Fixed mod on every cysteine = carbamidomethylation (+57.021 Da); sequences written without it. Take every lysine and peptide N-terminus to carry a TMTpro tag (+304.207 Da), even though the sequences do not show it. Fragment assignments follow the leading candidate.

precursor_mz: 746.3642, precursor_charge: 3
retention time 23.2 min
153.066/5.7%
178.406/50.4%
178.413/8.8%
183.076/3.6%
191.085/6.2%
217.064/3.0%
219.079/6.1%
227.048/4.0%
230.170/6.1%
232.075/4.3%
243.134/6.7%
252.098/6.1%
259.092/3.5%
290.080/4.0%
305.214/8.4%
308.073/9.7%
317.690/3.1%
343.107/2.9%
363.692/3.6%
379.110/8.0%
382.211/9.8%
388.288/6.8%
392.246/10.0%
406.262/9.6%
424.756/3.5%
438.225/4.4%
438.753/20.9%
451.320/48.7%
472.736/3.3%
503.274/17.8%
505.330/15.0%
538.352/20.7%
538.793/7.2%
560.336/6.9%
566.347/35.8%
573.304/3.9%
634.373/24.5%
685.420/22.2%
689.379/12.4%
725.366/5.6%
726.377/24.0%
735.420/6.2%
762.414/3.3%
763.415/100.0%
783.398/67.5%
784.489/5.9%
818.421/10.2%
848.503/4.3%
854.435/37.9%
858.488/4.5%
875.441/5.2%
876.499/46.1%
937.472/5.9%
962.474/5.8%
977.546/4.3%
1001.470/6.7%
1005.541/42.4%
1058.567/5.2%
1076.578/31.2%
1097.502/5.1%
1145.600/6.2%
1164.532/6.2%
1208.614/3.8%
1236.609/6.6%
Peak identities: {"internal M[Oxidation]A-CO": 191.085, "internal M[Oxidation]A": 219.079, "internal AC": 232.075, "internal EI": 243.134, "internal EE": 259.092, "whole tag": 305.214, "internal CM[Oxidation]": 308.073, "y3^2": 363.692, "internal ACM[Oxidation]": 379.110, "b1": 406.262, "y1": 451.320, "b2": 505.330, "y2": 566.347, "b3": 634.373, "y3": 726.377, "a4": 735.420, "b4": 763.415, "y4": 783.398, "a5": 848.503, "y5": 854.435, "b5-H2O": 858.488, "b5": 876.499, "y6-CH4SO": 937.472, "a6": 977.546, "y6": 1001.470, "b6": 1005.541, "b7-H2O": 1058.567, "b7": 1076.578, "y7-CH4SO": 1097.502, "a8": 1208.614, "b8": 1236.609}
Best hit: TVEEIEACM[Oxidation]AGCDK (confidence 99%)
Theoretical neutral mass: 2236.0671 Da
Bond coverage: 13 of 13
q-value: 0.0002
Protein match: Xaa-Pro dipeptidase (PEPD, P12955)
Position in protein: 471-484
Taxon: Homo sapiens
Observed mass: 2236.071 Da
Order taken from the database: none

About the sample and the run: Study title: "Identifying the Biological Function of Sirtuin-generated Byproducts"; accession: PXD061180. Derived from Homo sapiens. Sample details: strain: HCT116; material: cell lysate; extract: soluble fraction after 48-58 °C heat gradient; multiplexed treatments: water control, O-acetyl-ADP-ribose, ADP-ribose, nicotinamide, NAD, AMP (1 mM each). Protease: trypsin. Tandem mass spectra were obtained on Orbitrap Fusion Lumos by means of HCD fragmentation.